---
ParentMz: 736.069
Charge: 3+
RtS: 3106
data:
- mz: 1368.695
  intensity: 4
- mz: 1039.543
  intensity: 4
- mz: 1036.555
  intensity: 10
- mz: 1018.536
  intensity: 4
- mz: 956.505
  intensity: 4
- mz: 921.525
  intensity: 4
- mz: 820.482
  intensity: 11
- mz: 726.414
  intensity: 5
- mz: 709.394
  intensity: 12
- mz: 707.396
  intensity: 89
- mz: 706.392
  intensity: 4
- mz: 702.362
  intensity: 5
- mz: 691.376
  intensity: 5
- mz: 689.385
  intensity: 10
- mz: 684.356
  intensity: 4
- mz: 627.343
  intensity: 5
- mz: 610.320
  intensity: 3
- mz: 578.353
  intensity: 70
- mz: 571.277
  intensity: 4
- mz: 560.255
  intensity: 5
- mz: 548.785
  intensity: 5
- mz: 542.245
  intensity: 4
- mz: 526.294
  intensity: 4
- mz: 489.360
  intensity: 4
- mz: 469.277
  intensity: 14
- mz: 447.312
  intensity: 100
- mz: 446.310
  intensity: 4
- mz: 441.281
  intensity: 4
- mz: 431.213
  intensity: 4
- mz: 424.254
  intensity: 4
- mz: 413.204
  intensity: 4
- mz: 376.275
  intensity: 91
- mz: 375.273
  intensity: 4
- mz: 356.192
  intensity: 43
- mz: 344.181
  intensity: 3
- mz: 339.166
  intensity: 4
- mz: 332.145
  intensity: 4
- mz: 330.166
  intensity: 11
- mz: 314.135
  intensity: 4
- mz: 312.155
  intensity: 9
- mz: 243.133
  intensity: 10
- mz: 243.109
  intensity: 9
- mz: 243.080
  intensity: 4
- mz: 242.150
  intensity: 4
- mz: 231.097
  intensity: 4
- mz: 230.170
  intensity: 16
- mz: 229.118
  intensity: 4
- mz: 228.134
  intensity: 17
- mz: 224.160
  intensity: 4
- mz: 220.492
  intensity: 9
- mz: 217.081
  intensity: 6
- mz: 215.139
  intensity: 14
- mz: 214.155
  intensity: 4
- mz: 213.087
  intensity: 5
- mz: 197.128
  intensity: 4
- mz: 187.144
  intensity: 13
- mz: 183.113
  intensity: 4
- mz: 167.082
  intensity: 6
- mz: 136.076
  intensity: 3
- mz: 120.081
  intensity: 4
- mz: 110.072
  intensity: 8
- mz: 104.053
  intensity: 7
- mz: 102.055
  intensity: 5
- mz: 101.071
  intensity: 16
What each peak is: 376.275 [y1], 447.312 [y2], 224.160 [y2²⁺], 578.353 [y3], 707.396 [y4], 820.482 [y5], 921.525 [y6], 1036.555 [y7], 228.134 [b2], 356.192 [b3], 469.277 [b4], 526.294 [b5], 627.343 [b6], 726.414 [b7], 956.505 [b9], 689.385 [y4-H2O], 1018.536 [y7-H2O], 339.166 [b3-NH3], 610.320 [b6-NH3], 709.394 [b7-NH3], 1039.543 [b10-H2O], 1368.695 [b13-H2O], 441.281 [a4], 187.144 [internal TL-CO], 197.128 [internal TL-H2O], 213.087 [internal TE-H2O], 214.155 [internal QI-CO], 215.139 [internal TL], 217.081 [internal DT], 229.118 [internal LD], 231.097 [internal TE], 242.150 [internal QI], 243.109 [internal NQ], 243.133 [internal IE], 312.155 [internal VTE-H2O], 314.135 [internal TET-H2O], 330.166 [internal VTE], 332.145 [internal TET], 344.181 [internal ETL], 431.213 [internal TVTE], 101.071 [imm(Q)], 102.055 [imm(E)], 104.053 [imm(M)], 230.170 [intact tag]
Candidates, best first:
1. LNQIGTVTETLDTIEMAK(tmt) [99%]
Monoisotopic mass: 2205.1765 Da; Intensity explained: 88%; Cleavages seen: 14 of 17; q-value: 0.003; Protein match: Enolase (eno, A0A6P1ZJP1); Position in protein: 338-355; Taxon: Oceanidesulfovibrio marinus; Order not shown by the fragments: L1-N2, T8-E9, T10-L11

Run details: This sample is of Oceanidesulfovibrio marinus origin. Recorded for this sample: run type: fraction series; strain: CS1; material: cells. Enzyme used for proteolysis: trypsin. For these measurements the instrument was Q Exactive Plus and fragmentation was done by HCD.